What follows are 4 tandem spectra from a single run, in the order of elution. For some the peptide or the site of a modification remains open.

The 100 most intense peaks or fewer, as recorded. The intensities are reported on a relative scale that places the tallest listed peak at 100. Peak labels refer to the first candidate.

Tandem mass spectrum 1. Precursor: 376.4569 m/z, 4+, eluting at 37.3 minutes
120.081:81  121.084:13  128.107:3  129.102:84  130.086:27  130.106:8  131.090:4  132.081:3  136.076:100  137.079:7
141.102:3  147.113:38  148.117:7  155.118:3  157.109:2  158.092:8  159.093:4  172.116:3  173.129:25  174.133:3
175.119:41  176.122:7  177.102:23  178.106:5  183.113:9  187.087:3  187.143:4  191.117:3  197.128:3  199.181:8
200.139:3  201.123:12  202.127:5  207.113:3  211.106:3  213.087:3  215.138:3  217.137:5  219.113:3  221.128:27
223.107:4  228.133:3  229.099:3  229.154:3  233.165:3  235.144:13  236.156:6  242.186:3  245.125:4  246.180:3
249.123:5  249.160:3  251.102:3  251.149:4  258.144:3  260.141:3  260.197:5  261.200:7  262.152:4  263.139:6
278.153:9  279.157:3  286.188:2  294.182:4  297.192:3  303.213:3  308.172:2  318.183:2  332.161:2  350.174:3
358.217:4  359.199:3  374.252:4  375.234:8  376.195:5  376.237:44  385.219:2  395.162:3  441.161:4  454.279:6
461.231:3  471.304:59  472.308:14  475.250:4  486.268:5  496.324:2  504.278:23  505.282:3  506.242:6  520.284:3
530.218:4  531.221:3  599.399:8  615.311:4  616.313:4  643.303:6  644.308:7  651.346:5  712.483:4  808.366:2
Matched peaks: none
First choice: no confident match

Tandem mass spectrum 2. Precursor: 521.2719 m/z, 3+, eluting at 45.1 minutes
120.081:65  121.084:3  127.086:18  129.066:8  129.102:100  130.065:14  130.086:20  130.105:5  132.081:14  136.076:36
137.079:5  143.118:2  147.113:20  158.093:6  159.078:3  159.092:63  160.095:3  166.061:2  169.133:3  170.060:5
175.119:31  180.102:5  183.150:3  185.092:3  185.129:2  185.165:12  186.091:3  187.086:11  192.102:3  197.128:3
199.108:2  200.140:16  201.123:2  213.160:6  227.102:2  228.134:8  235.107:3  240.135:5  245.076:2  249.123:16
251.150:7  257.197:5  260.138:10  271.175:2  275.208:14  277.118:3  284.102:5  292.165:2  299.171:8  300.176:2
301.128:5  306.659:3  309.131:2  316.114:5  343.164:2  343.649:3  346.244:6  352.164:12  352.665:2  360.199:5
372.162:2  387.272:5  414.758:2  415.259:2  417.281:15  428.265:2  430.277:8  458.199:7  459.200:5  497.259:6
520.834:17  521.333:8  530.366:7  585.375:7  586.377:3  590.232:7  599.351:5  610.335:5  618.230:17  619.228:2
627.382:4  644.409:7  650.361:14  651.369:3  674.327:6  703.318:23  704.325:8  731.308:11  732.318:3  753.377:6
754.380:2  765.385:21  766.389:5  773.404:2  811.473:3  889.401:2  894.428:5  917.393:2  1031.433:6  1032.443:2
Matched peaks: 147.113 [y1 +K], 275.208 [y2 +K], 346.244 [y3 +A], 417.281 [y4 +A], 530.366 [y5 +I], 644.409 [y6 +N], 458.199 [b4], 618.230 [b5 +C(cam)], 731.308 [b6 +L], 917.393 [b7 +W], 1031.433 [b8 +N], 129.102 [y1-H2O], 130.086 [y1-NH3], 257.197 [y2-H2O], 627.382 [y6-NH3], 159.078 [a2], 590.232 [a5], 703.318 [a6], 889.401 [a7], 271.175 [int AAK], 299.171 [int NIA], 159.092 [imm. W], 130.105 [y1-H2O M+1], 160.095 [imm. W M+1], 300.176 [int NIA M+1], 459.200 [b4 M+1], 619.228 [b5 M+1], 704.325 [a6 M+1], 732.318 [b6 M+1], 1032.443 [b8 M+1]
First choice: GERDC(cam)LWNIAAKK via the M+1 peak - probable, 90%
Modifications: carbamidomethylation on C5
Intensity explained: 42%

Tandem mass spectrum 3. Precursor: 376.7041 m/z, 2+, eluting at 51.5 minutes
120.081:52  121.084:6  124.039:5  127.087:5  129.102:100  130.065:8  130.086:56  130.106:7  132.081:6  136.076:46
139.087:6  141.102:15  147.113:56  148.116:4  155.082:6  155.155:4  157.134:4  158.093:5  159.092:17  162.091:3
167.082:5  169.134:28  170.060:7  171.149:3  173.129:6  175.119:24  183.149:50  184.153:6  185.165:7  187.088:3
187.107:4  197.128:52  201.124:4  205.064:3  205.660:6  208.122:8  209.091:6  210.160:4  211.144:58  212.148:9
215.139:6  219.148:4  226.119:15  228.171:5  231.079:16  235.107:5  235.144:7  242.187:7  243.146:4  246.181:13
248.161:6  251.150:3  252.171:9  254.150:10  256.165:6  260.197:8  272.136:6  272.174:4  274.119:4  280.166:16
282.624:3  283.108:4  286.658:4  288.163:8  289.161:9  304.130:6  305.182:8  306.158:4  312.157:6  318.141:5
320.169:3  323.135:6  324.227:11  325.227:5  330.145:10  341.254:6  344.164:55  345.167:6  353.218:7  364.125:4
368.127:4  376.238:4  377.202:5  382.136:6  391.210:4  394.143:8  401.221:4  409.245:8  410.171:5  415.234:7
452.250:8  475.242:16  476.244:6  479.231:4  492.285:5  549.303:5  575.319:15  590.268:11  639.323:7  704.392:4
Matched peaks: none
First choice: not identified

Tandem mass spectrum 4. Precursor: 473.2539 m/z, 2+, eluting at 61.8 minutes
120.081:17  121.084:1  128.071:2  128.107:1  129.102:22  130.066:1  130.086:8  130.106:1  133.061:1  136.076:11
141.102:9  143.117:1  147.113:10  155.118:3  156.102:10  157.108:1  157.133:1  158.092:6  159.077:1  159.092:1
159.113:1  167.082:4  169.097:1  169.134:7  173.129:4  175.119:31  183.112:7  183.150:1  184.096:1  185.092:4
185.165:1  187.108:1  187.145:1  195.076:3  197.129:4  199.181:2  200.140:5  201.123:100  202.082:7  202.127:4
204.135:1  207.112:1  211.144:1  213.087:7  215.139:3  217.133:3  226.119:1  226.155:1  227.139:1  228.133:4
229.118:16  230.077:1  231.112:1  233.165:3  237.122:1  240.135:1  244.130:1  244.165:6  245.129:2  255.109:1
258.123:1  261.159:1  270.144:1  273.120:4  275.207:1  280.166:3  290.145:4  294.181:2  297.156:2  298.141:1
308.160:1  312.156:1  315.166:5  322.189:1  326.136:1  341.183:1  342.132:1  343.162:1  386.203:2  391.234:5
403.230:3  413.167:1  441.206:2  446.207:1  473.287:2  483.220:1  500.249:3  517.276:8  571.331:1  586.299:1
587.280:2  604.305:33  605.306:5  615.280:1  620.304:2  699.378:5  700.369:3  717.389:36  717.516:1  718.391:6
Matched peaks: 175.119 [y1 +R], 290.145 [y2 +D], 403.230 [y3 +L], 517.276 [y4 +N], 604.305 [y5 +S], 717.389 [y6 +L], 229.118 [b2 +DI], 157.108 [y1-H2O], 158.092 [y1-NH3], 273.120 [y2-NH3], 386.203 [y3-NH3], 500.249 [y4-NH3], 586.299 [y5-H2O], 587.280 [y5-NH3], 699.378 [y6-H2O], 700.369 [y6-NH3], 201.123 [a2], 200.140 [int NL-CO], 202.082 [int SN], 228.133 [int NL], 297.156 [int LSN-H2O], 315.166 [int LSN], 343.162 [int NLD], 202.127 [a2 M+1], 605.306 [y5 M+1], 718.391 [y6 M+1]
First choice: DILSNLDR - confident, 98%
Modifications: none
Precursor error: +0.6 ppm
Intensity explained: 59%
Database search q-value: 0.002

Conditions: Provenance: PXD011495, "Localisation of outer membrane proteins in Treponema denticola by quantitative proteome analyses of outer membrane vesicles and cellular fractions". The biological material was derived from Treponema denticola ATCC 35405. Recorded for this sample: strain: ATCC 35405. Digestion enzyme: trypsin. These spectra were measured on Q Exactive.